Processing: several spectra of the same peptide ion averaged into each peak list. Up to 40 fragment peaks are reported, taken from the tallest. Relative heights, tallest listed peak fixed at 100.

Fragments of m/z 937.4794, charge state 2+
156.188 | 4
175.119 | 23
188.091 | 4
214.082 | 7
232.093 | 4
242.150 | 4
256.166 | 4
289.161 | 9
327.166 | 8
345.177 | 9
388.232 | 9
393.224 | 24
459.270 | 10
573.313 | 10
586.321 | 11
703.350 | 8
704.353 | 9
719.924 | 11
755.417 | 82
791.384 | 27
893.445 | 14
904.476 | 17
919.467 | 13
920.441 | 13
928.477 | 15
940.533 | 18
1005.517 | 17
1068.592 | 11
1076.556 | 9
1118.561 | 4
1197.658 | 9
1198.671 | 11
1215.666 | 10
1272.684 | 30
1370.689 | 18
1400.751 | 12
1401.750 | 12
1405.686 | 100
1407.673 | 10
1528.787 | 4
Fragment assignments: 175.119 (y1), 214.082 (b3-18), 232.093 (b3), 289.161 (y2), 327.166 (b4-18), 345.177 (b4), 388.232 (y3), 459.270 (y4), 755.417 (y7), 928.477 (precursor-18(2+))
Match: GSSLQQGFQK[+58.0055]PAQAVNR
Confidence: near certain
Chemical formula: C79H128N26O27 | Calculated mass: 1872.9442 Da | Share of listed intensity explained: 28% | Backbone bonds with an ion: 7 of 16 | Organism: Escherichia coli | Order not shown by the fragments: G1-S3, Q5-K10, P11-Q13

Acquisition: The sample material stems from Escherichia coli. Precursors were fragmented using HCD.